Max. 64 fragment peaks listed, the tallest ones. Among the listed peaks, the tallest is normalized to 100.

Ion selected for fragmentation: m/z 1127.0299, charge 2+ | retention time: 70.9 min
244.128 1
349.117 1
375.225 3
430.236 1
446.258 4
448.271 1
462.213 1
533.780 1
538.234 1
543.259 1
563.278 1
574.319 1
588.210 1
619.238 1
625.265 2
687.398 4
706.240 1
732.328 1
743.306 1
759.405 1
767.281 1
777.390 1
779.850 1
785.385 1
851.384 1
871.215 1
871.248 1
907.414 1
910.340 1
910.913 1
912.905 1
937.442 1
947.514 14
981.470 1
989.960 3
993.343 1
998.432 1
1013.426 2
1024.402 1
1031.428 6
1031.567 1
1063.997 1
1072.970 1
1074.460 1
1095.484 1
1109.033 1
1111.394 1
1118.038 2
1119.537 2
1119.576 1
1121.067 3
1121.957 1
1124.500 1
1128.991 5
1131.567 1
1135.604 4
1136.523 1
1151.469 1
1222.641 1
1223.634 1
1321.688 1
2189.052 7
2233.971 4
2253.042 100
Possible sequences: {"LYM[Oxidation]NSC[Carbamidomethyl]FVSSTPYLQAVEK": 0.99}
Mods: oxidation on M3 and carbamidomethylation on C6 | Molecular formula: C100H153N23O32S2 | Precursor error: -1.8 ppm | Matched intensity: 67% | Cleavages seen: 10 of 18 | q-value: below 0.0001 | Source protein: Zona pellucida sperm-binding protein 3 isoform X1 (zp3c, A0A6P6JI82)
Peak identities:
internal M[Oxidation]NS 349.117
y3 375.225
y4 446.258
b4 538.234
y5 574.319
b5 625.265
y6 687.398
b6-H2O 767.281
y8 947.514
b8-H2O 1013.426
b8 1031.428
prec-H2O^2 1118.038
y10 1135.604
y11 1222.641
y11 M+1 1223.634
y12 1321.688
prec 2253.042

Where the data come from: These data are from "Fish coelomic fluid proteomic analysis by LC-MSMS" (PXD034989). The digest was prepared with trypsin. MS/MS acquired on timsTOF Pro.